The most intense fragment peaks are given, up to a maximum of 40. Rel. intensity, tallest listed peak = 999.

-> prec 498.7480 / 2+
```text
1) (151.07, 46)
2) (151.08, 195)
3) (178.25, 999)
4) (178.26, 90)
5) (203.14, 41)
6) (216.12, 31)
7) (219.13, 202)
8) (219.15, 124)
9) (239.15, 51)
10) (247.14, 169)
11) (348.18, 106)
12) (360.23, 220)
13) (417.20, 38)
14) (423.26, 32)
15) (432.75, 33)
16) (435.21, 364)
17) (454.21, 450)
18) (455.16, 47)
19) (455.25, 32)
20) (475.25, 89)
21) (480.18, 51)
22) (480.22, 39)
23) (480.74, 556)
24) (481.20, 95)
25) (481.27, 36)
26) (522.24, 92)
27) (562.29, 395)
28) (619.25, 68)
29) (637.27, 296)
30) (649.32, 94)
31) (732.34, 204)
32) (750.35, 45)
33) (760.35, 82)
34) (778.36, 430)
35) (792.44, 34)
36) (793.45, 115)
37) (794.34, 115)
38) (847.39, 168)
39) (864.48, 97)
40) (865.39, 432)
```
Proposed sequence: FVIDSSESI
Probability: 90%
Not ruled out: FVLDSSESI (prob. 5%)
Mods: none | Molecular formula: C44H69N9O17 | Share of listed intensity explained: 53% | Precursor neutral mass: 995.481 Da
Fragment annotation under the best match: {"219.13": "y2", "219.15": "a2", "247.14": "b2", "348.18": "y3", "360.23": "b3", "417.20": "y4-H2O", "435.21": "y4", "475.25": "b4", "522.24": "y5", "562.29": "b5", "619.25": "y6-H2O", "637.27": "y6", "649.32": "b6", "732.34": "y7-H2O", "750.35": "y7", "760.35": "b7-H2O", "778.36": "b7", "847.39": "b8-H2O", "865.39": "b8"}

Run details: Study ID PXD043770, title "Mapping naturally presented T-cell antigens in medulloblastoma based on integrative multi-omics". Species sampled: Homo sapiens. Immunopeptidomics atlas of medulloblastoma: HLA class I and class II peptides were immunoprecipitated from tumors of patients and sequenced by LC-MS/MS to find tumor-associated antigens, compared against a benign immunopeptidome database and integrated with transcriptomic and epigenetic data. Each tumor gives HLA class I and, for some, class II eluates, often with repeated injections. Sample conditions: material: brain tumor tissue; clinical group: medulloblastoma; extract: HLA class I immunoprecipitation (W6/32). Proteolytic digestion was not part of the sample preparation. Acquisition details: instrument Orbitrap Fusion Lumos, fragmentation CID.